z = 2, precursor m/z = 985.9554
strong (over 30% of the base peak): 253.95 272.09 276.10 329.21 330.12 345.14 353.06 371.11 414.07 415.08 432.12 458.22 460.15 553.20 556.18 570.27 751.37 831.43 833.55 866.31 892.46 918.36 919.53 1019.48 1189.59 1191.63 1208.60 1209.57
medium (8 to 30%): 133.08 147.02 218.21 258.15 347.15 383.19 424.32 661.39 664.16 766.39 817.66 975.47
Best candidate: DC(cam)SSVDVSEQIYQLEAK (secure)
PTMs: carbamidomethylation on C2; Chemical formula: C82H131N21O33S; Monoisotopic mass: 1969.8939 Da; Precursor mass error: +1.2 ppm; Share of listed intensity explained: 36%; Backbone bonds with an ion: 8 of 16; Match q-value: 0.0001; Protein match: Acetyl-coenzyme A carboxylase carboxyl transferase subunit alpha (accA, Q117H3); Residues: 32-48; Protein's organism: Trichodesmium erythraeum; Neutral mass: 1969.896 Da; Residues whose order the peaks leave open: D1-C2, S3-D6, S8-I11, Y12-Q13
Peak assignments: y1 = 147.02 | y2 = 218.21 | b2-H2O = 258.15 | b2 = 276.10 | b3-H2O = 345.14 | y3 = 347.15 | b4-H2O = 432.12 | y4 = 460.15 | b6 = 664.16 | y6 = 751.37 | y8-NH3 = 975.47 | y10 = 1208.60

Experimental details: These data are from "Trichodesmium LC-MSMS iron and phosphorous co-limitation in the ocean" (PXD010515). In terms of species, the sample is from Trichodesmium erythraeum IMS101. Sample details: strain: IMS101. The proteins had been digested by trypsin. Instrument = Orbitrap Fusion. MS2 resolution: low (0.5 m/z tolerance).